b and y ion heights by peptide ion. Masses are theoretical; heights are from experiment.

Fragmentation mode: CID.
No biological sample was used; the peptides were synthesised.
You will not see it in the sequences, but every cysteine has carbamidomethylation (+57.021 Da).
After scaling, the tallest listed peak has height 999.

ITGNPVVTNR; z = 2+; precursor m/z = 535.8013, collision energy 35
215.139 | 140 = b2
272.160 | 10 = b3
289.162 | 40 = y2
343.203 | 150 = y6 2+
386.203 | 350 = b4
390.210 | 340 = y3
400.225 | 20 = y7 2+
428.735 | 20 = y8 2+
479.259 | 130 = y9 2+
483.256 | 10 = b5
489.278 | 200 = y4
582.325 | 50 = b6
588.346 | 60 = y5
681.393 | 90 = b7
685.399 | 999 = y6
782.441 | 20 = b8
799.442 | 50 = y7
856.464 | 480 = y8
957.511 | 50 = y9

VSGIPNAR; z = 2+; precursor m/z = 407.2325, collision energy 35
175.119 | 20 = y1
187.108 | 90 = b2
244.129 | 30 = b3
357.213 | 470 = b4
357.698 | 80 = y7 2+
457.252 | 999 = y4
570.336 | 10 = y5
627.357 | 220 = y6
714.389 | 50 = y7

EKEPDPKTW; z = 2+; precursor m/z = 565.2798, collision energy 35
205.097 | 50 = y1
258.145 | 50 = b2
306.145 | 81 = y2
323.663 | 20 = y5 2+
387.187 | 323 = b3
434.240 | 10 = y3
436.711 | 10 = y7 2+
463.235 | 61 = b8 2+
484.240 | 10 = b4
500.759 | 81 = y8 2+
531.293 | 999 = y4
599.267 | 484 = b5
646.320 | 10 = y5
743.372 | 484 = y6
824.415 | 61 = b7
872.415 | 121 = y7
925.463 | 30 = b8

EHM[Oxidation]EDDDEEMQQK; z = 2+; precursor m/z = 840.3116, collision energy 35
267.109 | 143 = b2
403.230 | 143 = y3
534.270 | 571 = y4
663.313 | 428 = y5
707.261 | 285 = y11 2+
773.241 | 143 = b6
775.790 | 571 = y12 2+
792.356 | 714 = y6
888.268 | 285 = b7
907.383 | 571 = y7
1022.410 | 571 = y8
1137.436 | 571 = y9
1146.353 | 285 = b9
1266.479 | 714 = y10
1413.514 | 999 = y11

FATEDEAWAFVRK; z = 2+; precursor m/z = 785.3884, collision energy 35
303.214 | 150 = y2
320.160 | 50 = b3
402.282 | 120 = y3
403.737 | 90 = y6 2+
439.256 | 20 = y7 2+
449.203 | 40 = b4
503.777 | 60 = y8 2+
549.351 | 490 = y4
561.291 | 100 = y9 2+
564.230 | 110 = b5
620.388 | 809 = y5
625.812 | 130 = y10 2+
676.336 | 999 = y11 2+
693.273 | 250 = b6
711.854 | 180 = y12 2+
712.336 | 160 = b12 2+
764.310 | 110 = b7
806.467 | 759 = y6
877.504 | 559 = y7
950.389 | 90 = b8
1006.547 | 589 = y8
1021.426 | 100 = b9
1121.574 | 430 = y9
1168.495 | 40 = b10
1250.616 | 160 = y10
1267.563 | 40 = b11
1351.664 | 160 = y11
1422.701 | 10 = y12
1423.664 | 100 = b12